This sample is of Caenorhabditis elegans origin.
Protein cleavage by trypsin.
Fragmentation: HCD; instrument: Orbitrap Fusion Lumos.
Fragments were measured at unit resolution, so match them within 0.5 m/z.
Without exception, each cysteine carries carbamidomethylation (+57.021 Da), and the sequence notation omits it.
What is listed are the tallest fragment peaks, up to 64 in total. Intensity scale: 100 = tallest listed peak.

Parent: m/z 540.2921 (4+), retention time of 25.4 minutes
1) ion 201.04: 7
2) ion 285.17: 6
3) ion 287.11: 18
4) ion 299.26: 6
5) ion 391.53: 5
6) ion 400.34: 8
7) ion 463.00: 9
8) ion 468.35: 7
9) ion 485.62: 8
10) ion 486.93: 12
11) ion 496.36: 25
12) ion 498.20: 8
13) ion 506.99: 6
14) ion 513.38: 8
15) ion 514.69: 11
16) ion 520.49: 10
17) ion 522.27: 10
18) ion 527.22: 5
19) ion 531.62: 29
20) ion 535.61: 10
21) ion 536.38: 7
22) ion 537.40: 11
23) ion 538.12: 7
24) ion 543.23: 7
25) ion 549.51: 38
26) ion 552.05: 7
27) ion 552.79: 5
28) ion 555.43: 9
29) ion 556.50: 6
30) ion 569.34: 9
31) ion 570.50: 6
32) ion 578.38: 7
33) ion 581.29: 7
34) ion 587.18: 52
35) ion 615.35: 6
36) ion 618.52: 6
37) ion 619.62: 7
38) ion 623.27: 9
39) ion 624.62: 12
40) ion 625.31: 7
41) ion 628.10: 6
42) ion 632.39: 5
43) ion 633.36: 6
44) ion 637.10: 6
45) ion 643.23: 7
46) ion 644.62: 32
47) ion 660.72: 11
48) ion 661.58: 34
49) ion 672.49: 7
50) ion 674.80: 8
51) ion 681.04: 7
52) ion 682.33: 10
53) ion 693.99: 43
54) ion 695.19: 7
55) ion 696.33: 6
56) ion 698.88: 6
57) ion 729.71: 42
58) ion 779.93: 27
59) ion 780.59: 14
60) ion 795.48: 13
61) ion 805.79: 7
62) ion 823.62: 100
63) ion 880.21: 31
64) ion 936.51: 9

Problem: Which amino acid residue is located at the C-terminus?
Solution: Arginine, symbol R.

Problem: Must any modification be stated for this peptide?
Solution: No.

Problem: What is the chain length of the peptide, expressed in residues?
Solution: The peptide has 19 residues.

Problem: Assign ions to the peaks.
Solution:
644.62,y10^2
693.99,y11^2
463.00,y11^3
729.71,y12^2
486.93,y12^3
779.93,y13^2
520.49,y13^3
823.62,y14^2
549.51,y14^3
880.21,y15^2
936.51,y16^2
287.11,b3
513.38,b5
643.23,y5-H2O
496.36,b5-NH3
587.18,y9^2 or y15^3
661.58,y5 or y17-H2O^3

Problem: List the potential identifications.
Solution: TGQLLSTAVDNKLREDLER 0.99

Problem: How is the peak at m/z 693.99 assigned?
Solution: m/z 693.99 is due to y11^2, that is, the last 11 residues (VDNKLREDLER), charge 2+.